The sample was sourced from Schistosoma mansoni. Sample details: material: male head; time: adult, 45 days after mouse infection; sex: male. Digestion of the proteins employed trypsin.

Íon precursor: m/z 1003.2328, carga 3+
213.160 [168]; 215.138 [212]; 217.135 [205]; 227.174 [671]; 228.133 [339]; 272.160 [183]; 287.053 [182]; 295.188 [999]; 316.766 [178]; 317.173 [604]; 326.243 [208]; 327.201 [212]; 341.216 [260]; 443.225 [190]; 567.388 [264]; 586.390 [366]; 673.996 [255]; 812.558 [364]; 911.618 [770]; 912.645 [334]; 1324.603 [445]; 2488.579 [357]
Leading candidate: ILVQLAQLQDEEVGDGTTSVVILAAALLK, 0.60
Peaks accounted for:
| m/z | ion |
|---|---|
| 227.174 | b2 |
| 326.243 | b3 |
| 327.201 | int(LAAA) |
| 341.216 | int(LVQ) |
| 567.388 | b5 |
| 586.390 | y6 |
| 812.558 | y8 |
| 911.618 | y9 |